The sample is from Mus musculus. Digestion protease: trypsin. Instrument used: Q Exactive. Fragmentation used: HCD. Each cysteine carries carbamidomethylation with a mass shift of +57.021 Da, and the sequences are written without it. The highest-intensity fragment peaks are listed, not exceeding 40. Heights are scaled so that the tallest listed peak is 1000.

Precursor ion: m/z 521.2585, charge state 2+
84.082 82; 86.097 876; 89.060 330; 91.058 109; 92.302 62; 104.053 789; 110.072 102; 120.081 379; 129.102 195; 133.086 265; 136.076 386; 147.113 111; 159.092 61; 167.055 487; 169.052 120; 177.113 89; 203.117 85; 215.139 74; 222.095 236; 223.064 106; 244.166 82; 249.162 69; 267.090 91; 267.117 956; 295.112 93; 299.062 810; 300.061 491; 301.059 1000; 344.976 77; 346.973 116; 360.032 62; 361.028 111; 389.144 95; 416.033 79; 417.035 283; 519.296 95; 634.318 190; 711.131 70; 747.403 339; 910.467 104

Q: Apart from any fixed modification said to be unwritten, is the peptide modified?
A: Negative.

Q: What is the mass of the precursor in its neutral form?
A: Neutral mass: 1040.502 Da; formula: (m/z − 1.00728) × 2.

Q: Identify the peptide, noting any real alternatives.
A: {"MYIDSWVK": 0.99}

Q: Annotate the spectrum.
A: imm(K-NH3) 84.08, imm(L/I) 86.10, imm(M) 104.05, y1-H2O 129.10, imm(Y) 136.08, y1 147.11, imm(W) 159.09, a2 267.12, b2 295.11, int DSW 389.14, y4 519.30, y5 634.32, y6 747.40, y7 910.47

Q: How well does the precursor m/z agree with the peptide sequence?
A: Theoretical m/z = 521.2573, thus error = +2.2 ppm.